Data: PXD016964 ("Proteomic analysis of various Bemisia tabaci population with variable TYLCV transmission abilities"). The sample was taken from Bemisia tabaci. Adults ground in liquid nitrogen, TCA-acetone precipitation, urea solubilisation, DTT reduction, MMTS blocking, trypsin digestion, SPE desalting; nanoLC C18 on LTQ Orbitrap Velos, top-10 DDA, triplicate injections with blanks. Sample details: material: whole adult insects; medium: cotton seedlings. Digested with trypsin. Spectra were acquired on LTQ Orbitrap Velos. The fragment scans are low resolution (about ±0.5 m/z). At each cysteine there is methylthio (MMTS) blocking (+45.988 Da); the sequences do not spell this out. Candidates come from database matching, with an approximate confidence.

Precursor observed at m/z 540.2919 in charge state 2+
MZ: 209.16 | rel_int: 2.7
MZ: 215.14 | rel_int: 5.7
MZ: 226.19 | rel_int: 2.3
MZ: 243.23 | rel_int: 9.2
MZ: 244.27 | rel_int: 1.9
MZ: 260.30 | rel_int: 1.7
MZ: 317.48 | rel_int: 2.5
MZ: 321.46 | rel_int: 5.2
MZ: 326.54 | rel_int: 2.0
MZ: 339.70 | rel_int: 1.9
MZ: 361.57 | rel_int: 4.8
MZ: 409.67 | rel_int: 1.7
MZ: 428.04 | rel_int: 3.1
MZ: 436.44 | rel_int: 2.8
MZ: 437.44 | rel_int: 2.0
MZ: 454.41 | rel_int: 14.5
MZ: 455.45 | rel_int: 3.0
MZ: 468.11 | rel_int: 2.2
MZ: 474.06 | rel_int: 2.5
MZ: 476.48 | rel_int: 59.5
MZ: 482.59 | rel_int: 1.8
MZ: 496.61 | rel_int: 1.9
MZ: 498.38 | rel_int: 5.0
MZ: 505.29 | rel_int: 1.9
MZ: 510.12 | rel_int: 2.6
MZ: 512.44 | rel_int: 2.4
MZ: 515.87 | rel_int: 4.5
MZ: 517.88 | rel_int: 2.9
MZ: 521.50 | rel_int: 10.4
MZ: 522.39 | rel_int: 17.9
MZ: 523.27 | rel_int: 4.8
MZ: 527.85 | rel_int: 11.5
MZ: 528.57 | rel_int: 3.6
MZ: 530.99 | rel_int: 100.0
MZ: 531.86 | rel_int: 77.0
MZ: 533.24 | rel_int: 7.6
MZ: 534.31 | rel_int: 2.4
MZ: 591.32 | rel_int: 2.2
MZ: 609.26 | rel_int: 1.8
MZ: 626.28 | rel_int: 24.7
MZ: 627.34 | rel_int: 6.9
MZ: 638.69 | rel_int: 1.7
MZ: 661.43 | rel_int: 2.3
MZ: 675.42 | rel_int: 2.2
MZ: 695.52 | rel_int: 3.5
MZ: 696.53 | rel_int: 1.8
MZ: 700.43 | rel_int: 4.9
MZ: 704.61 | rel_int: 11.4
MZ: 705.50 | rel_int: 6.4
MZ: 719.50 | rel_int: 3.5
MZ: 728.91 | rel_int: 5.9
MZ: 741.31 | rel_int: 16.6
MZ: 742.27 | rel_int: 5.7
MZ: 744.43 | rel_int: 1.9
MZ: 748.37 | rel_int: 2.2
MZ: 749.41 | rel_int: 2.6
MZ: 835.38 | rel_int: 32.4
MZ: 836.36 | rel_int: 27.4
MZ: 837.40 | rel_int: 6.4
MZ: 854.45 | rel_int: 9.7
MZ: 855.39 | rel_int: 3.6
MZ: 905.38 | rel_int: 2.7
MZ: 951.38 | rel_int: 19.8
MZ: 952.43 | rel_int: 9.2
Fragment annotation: 498.38 -> y3 | 626.28 -> y4 | 741.31 -> y5 | 854.45 -> y6 | 951.38 -> y7 | 476.48 -> y7++ | 226.19 -> b2 | 454.41 -> b4 | 719.50 -> b6 | 905.38 -> b7 | 209.16 -> b2-NH3 | 530.99 -> precursor-H2O++ | 455.45 -> b4 iso1 | 627.34 -> y4 iso1 | 742.27 -> y5 iso1 | 855.39 -> y6 iso1 | 952.43 -> y7 iso1
Peptide: KPIDQHWR (prob. 99%)
Modifications: none | Calculated mass: 1078.5672 Da | Mass error: +1.9 ppm | Intensity explained: 48% | Order not fixed by the main ion series: none